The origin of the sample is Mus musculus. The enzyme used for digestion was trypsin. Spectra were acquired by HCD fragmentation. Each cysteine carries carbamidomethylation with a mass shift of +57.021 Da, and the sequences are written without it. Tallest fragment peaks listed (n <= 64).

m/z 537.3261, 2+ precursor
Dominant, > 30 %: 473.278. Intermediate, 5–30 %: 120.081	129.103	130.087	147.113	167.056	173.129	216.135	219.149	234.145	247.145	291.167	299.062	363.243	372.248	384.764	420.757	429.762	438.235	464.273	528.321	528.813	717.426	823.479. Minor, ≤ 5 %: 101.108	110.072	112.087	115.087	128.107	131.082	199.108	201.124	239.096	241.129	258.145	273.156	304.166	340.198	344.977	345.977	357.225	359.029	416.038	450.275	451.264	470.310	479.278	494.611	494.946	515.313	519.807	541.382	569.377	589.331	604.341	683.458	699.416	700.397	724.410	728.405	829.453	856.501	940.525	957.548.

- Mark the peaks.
  101.108: immonium K, 112.087: immonium R-NH3, 129.103: y1-H2O, 130.087: y1-NH3, 147.113: y1, 173.129: a2, 201.124: b2, 216.135: y2-H2O, 234.145: y2, 340.198: b3-NH3, 357.225: b3, 363.243: b6^2, 420.757: b7^2, 464.273: b8^2, 470.310: b4, 479.278: y8-NH3^2, 528.321: prec-H2O^2, 528.813: prec-NH3^2, 541.382: a5, 569.377: b5, 604.341: y5, 699.416: y6-H2O, 700.397: y6-NH3, 717.426: y6, 823.479: b7-NH3, 856.501: y7-NH3, 957.548: y8-NH3

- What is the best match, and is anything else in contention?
  VTRLVRDSK, 0.99

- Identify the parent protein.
  Delta-1-pyrroline-5-carboxylate synthase (Aldh18a1, Q9Z110), residues 597 to 605.

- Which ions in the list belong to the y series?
  y1, y2, y5 and y6.

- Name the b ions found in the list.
  b2, b3, b4, b5, b6, b7 and b8.

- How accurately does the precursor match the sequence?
  Expected m/z 537.3249; deviation +2.2 ppm.